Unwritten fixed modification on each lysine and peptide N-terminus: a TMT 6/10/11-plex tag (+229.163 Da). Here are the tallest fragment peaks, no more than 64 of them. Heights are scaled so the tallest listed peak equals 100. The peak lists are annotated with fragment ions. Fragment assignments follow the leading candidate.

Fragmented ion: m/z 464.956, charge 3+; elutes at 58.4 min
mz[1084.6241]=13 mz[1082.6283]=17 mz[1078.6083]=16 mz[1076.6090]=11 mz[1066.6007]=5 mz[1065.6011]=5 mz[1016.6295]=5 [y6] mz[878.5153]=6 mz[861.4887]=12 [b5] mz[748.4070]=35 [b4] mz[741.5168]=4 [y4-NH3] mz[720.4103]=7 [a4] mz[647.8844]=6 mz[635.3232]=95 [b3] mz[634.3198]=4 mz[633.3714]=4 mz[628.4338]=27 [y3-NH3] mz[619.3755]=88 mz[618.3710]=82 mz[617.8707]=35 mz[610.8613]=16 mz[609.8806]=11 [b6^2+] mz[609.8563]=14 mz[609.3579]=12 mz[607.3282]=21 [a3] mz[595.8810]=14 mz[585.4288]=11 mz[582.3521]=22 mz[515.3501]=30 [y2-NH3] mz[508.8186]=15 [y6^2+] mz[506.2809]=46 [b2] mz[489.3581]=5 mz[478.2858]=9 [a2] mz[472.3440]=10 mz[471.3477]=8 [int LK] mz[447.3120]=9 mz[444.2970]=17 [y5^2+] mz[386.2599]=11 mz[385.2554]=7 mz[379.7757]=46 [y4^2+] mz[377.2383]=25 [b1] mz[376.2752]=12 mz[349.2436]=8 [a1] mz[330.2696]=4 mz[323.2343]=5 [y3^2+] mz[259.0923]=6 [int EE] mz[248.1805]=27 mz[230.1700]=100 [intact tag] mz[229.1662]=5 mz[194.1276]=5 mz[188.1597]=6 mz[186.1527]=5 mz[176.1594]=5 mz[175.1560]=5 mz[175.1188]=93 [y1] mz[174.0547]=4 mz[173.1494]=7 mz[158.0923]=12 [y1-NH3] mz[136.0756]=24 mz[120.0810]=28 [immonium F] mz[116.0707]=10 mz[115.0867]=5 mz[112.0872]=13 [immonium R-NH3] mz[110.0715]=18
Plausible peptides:
1. FEEILKR - 0.99
Bond coverage: 6 of 6
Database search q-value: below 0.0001
Protein: Creatine kinase M-type (CKM, F7BR99)
Residues: 308-314
Species: Equus caballus
Order not fixed by the main ion series: none

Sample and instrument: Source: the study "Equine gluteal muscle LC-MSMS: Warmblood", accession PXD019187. Taxonomy: Equus caballus. Experimental condition: strain: Warmblood; material: gluteus medius muscle; mixed groups: myofibrillar myopathy and control horses in one TMT10 set; extract: RIPA buffer protein extract, tryptic peptides. Proteins were proteolysed with trypsin. Spectra from Q Exactive HF.